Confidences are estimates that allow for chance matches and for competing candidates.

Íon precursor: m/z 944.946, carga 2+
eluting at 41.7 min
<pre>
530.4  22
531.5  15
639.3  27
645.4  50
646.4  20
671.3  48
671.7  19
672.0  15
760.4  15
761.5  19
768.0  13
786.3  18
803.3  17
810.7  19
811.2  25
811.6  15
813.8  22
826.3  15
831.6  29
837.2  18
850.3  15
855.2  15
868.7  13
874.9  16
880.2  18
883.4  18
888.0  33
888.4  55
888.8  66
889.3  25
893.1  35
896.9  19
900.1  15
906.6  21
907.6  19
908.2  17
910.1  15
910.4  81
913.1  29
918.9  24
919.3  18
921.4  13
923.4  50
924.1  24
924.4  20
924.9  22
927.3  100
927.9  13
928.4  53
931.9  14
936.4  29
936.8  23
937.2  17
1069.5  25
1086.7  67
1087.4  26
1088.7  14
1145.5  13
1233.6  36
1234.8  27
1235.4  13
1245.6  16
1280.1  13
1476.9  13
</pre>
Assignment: LGNENQFYYDDNLKR, probability 99%
Modified residues: none; Share of listed intensity explained: 27%; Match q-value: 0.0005; Observed mass: 1887.877 Da; Residues the ladder does not order: G2-Q6, N12-R15
Peak identities:
530.4	y4
645.4	y5
760.4	y6
923.4	y7
1086.7	y8
1233.6	y9
888.8	y14^2
803.3	b7
1069.5	y8-NH3
639.3	b6-NH3
786.3	b7-NH3
646.4	y5 M+1
1234.8	y9 M+1

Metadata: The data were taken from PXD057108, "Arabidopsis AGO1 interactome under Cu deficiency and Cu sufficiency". Taxonomy: Arabidopsis thaliana. Recorded for this sample: strain: Col-0; material: seedlings; time: 12 days growth; extract: Strep-Tactin affinity purification of TST-AGO1 complexes. Protease used: trypsin. MS/MS on Orbitrap Fusion, fragmentation by CID. Fragments were measured at unit resolution, so match them within 0.5 m/z.